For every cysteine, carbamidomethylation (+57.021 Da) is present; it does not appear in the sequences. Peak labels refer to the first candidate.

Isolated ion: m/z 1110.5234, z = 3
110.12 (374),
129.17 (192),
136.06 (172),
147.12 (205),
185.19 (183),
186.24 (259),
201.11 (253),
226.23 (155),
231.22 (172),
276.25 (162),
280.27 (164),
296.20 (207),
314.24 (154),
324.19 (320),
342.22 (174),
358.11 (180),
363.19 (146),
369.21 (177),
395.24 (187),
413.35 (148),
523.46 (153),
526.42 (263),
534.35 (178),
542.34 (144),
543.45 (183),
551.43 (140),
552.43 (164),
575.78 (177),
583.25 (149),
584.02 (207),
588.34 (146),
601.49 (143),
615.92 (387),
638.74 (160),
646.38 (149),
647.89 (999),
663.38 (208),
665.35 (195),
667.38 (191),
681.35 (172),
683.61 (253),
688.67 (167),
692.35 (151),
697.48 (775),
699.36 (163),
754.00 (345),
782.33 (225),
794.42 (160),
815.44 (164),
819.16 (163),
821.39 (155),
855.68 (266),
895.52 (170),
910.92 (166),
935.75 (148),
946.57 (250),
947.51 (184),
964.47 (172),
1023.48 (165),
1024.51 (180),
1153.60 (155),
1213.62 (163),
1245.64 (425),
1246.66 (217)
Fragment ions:
147.12,y1 +K
552.43,y4 +EYL
667.38,y5 +D
782.33,y6 +D
895.52,y7 +L
1024.51,y8 +E
583.25,b11(2+)
647.89,b12(2+) +E
697.48,b13(2+) +V
754.00,b14(2+) +I
910.92,b17(2+) +EGQ
946.57,b18(2+) +A
129.17,y1-H2O
534.35,y4-H2O
363.19,b3-H2O
815.44,b7 or y22(3+)
1153.60,y9 or b22(2+)
110.12,immonium H
136.06,immonium Y
Candidate: DKHM[Oxidation]TADAAAHEVIEGQATALEELDDEYLK
How sure: confident, 99%
Formula: C141H221N37O54S
Precursor error: +2.4 ppm
Share of listed intensity explained: 37%
Cleavages seen: 12 of 29
Measured neutral mass: 3328.548 Da
Order not fixed by the main ion series: D1-H11, E15-Q17, T19-E22, E27-L29

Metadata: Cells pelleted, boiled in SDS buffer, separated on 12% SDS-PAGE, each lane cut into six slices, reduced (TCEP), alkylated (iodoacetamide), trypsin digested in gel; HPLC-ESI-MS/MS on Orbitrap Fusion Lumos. Recorded for this sample: organism: Salmonella enterica serovar Typhimurium; material: cells; medium: M9CA medium with glucose. Digestion was done with trypsin. Tandem mass spectra were obtained on Orbitrap Fusion Lumos. Fragments were measured at unit resolution, so match them within 0.5 m/z.